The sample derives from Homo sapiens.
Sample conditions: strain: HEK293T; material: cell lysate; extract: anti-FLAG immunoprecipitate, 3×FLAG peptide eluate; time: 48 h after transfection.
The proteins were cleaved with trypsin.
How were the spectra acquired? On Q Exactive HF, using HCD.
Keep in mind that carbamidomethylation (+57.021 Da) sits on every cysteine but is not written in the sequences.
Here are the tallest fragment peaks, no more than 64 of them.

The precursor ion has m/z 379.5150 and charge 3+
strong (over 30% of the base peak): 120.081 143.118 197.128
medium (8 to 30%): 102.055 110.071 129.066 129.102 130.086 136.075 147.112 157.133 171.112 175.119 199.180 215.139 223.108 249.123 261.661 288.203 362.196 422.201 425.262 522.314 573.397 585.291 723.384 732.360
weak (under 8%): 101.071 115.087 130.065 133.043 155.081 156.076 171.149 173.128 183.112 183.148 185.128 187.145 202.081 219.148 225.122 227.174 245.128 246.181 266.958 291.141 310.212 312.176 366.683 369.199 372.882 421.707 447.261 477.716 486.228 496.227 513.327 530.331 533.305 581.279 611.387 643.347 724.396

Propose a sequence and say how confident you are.
FEQFCHLR [99%]

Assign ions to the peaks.
101.07: Imm-Q; 102.06: Imm-E; 110.07: Imm-H; 120.08: Imm-F; 133.04: Imm-C(cam); 175.12: y1; 249.12: a2; 288.20: y2; 366.68: y5 2+; 422.20: y6-NH3 2+; 425.26: y3; 486.23: y7-H2O 2+; 585.29: y4; 732.36: y5

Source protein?
Insulin receptor substrate 4 (IRS4, O14654), residues 377 to 384.

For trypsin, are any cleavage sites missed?
None.

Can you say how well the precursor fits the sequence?
The calculated m/z comes out at 379.5150, for an error of -0.1 ppm.